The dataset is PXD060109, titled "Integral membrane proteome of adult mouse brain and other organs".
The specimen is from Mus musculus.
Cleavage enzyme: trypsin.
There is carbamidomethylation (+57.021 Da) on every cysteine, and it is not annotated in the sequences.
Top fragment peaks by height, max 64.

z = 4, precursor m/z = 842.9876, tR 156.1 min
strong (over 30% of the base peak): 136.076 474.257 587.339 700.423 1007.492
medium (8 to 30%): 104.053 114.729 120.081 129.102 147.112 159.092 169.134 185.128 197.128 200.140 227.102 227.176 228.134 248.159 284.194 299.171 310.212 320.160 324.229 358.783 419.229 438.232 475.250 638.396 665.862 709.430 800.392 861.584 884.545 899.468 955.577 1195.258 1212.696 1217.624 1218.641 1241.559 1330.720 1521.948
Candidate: LLGVYGSWMPLLVYGVVPVLSGLAALLLPETK
Confidence: fairly confident, 90%
Modified residues: none
Elemental formula: C163H262N34O40S
Monoisotopic mass: 3367.9233 Da
Explained intensity: 69%
Cleavages seen: 13 of 31
From protein: Solute carrier family 22 member 12 (Slc22a12, Q8CFZ5)
Position in protein: 488-519
Residues the ladder does not order: V4-M9, P10-L11, V13-V17, P18-L23, A25-L26, P29-E30
Peak annotations: 104.053 [imm. M]; 129.102 [y1-H2O]; 136.076 [imm. Y]; 147.112 [y1]; 159.092 [imm. W]; 169.134 [int(VP-CO)]; 185.128 [int(LA)]; 197.128 [int(VP)]; 227.102 [int(PE)]; 227.176 [b2]; 248.159 [y2]; 284.194 [b3]; 310.212 [int(PVL)]; 320.160 [int(GVY)]; 324.229 [int(PLL)]; 419.229 [int(VYGV)]; 474.257 [y4]; 587.339 [y5]; 700.423 [y6]; 884.545 [y8]; 955.577 [y9]; 1007.492 [b9]; 1217.624 [b11]; 1330.720 [b12]; 1521.948 [y15]